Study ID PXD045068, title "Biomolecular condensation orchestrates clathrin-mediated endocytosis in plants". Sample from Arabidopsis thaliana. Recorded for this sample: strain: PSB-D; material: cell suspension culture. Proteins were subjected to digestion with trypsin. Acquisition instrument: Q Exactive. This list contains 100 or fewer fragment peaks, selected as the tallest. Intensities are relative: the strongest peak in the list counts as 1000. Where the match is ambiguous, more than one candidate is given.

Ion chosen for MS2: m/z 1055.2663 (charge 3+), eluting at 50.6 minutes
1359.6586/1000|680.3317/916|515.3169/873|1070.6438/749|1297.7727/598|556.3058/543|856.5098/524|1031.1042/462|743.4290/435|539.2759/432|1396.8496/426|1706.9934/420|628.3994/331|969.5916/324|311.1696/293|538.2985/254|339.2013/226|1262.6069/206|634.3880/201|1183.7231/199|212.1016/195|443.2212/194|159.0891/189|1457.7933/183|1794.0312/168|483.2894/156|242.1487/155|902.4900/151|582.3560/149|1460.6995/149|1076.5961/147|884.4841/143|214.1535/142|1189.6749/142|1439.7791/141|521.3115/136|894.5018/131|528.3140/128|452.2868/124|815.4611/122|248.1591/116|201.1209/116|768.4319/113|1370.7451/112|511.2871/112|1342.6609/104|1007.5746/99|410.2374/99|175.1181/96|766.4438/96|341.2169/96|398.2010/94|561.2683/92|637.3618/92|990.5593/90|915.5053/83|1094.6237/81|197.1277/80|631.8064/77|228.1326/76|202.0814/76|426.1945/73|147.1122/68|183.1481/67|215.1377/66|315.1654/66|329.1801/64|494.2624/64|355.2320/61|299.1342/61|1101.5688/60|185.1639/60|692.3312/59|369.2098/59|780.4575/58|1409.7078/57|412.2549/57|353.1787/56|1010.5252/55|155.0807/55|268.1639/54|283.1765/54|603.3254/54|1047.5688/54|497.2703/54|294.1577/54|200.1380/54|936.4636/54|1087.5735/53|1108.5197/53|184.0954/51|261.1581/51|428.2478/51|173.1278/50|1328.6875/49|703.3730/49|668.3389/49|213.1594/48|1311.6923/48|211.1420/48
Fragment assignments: {"y1": 147.11, "internal-PG": 155.08, "internal-IP-28": 183.15, "internal-LT-18": 197.13, "internal-NI-28": 200.14, "y4-17(2+)": 201.12, "internal-SN": 202.08, "internal-IP": 211.14, "internal-PN": 212.10, "a2": 214.15, "internal-LT": 215.14, "internal-NI": 228.13, "b2": 242.15, "y2": 248.16, "internal-LPG": 268.16, "internal-SPN": 299.13, "b3-18": 311.17, "internal-ISN": 315.17, "b3": 329.18, "internal-PIQ": 339.20, "internal-IQL": 355.23, "internal-PGLT": 369.21, "internal-SPNV": 398.20, "internal-PNVV": 410.24, "b4-17": 426.19, "internal-ISNI": 428.25, "b4": 443.22, "internal-IPIQ": 452.29, "y5": 515.32, "a5": 528.31, "b5-18": 538.30, "b5-17": 539.28, "b5": 556.31, "y6": 628.40, "internal-PNVVNL": 637.36, "y7": 743.43, "b7": 766.44, "y8": 856.51, "b8": 894.50, "y9": 969.59, "b9-17": 990.56, "b9": 1007.57, "y10": 1070.64, "b10-18": 1076.60, "b10": 1094.62, "y11": 1183.72, "b11-18": 1189.67, "y12": 1297.77, "b12": 1370.75, "y13": 1396.85, "b13-18": 1439.78, "b13": 1457.79, "y16": 1706.99, "y17": 1794.03}
Assignment: QISNIPIQLSIYSPNVVNLTLIDLPGLTK
Confidence: firm, 98%
Runners-up: n/a
Modifications: none; Formula: C145H243N35O43; Measured neutral mass: 3162.777 Da